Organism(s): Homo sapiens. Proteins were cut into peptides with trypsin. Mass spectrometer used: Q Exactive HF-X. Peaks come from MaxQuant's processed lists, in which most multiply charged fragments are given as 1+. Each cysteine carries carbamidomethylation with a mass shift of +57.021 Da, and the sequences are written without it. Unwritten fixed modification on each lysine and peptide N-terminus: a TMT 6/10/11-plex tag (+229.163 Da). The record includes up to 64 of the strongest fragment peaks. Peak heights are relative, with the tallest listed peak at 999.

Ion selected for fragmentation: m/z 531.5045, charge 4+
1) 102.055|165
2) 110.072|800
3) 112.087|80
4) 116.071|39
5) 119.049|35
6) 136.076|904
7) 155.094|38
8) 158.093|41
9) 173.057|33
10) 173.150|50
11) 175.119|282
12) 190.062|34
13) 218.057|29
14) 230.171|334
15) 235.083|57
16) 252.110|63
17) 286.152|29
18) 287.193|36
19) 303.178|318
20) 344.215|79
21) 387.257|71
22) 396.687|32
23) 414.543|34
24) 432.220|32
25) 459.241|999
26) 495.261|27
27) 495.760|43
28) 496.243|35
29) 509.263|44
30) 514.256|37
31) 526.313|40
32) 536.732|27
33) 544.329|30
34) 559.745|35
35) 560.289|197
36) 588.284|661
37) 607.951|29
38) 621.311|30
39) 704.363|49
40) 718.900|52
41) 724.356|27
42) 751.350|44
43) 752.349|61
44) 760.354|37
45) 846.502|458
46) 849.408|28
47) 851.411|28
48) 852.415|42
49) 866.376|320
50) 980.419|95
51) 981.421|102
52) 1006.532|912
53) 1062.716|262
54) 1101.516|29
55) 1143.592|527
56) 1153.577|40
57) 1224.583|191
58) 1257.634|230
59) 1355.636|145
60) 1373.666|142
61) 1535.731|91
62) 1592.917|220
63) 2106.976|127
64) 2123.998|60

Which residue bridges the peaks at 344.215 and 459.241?
The gap is 115.026, which matches aspartate (D), residue mass 115.027.

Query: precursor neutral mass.
From (m/z − 1.00728) × 4 we get 2121.989 Da.

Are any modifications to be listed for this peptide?
None.

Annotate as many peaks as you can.
immonium E (102.055); immonium H (110.072); immonium R-NH3 (112.087); immonium Y (136.076); y1-NH3 (158.093); internal GD (173.057); y1 (175.119); intact tag (230.171); internal NH (252.110); y2-NH3 (286.152); b1 (287.193); y2 (303.178); b2 (344.215); y3 (432.220); b3 (459.241); y6-NH3^2 (495.261); internal GKE (544.329); a4 (560.289); b4 (588.284); internal CGKE (704.363); b5 (751.350); y5 (846.502); b6 (866.376); b7 (980.419); b7 isotope (981.421); y6 (1006.532); y7 (1143.592); y8 (1257.634); y9-NH3 (1355.636); y10 (1535.731)

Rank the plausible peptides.
GGDEYDNHCGKEQR
Reliability: firm, 99%